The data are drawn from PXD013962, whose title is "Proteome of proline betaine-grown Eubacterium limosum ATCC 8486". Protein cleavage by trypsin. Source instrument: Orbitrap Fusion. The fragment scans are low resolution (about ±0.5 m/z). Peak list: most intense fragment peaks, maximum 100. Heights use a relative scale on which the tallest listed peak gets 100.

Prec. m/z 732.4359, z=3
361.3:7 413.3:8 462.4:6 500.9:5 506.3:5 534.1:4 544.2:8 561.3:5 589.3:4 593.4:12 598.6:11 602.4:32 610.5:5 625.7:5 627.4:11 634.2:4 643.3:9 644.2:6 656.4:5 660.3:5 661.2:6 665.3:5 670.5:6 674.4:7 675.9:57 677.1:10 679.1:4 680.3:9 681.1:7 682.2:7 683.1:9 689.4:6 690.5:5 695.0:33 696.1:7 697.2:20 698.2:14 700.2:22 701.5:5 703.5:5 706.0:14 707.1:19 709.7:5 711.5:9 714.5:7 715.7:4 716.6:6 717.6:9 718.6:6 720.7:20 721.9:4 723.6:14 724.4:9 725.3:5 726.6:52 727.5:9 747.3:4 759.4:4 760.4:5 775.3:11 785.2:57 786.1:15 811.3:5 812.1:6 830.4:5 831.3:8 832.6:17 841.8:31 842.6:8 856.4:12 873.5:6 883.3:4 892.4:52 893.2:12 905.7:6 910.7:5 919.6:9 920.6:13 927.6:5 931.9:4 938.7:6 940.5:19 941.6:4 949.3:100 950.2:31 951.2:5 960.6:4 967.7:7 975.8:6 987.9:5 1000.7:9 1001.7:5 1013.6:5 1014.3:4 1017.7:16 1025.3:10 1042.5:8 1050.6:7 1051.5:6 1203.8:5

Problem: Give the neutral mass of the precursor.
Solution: That works out to 2194.286 Da: (m/z − 1.00728) × 3.

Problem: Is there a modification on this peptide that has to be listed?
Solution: The answer is no.

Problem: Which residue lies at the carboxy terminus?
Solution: K = lysine.

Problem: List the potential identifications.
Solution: LGKNTLVALREPSLGPVFGVK
Reliability: 0.99
Other possibilities: none

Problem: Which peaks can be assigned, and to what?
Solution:
703.5,y7
1000.7,y10
500.9,y10^2+
643.3,y12^2+
700.2,y13^2+
785.2,y15^2+
841.8,y16^2+
892.4,y17^2+
949.3,y18^2+
675.9,y19^3+
695.0,y20^3+
413.3,b4
627.4,b6
910.7,b9
598.6,b11^2+
775.3,b15^2+
1025.3,b20^2+
832.6,y16-H2O^2+
1001.7,y10 isotope

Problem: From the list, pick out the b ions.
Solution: b4, b6, b9, b11, b15 and b20.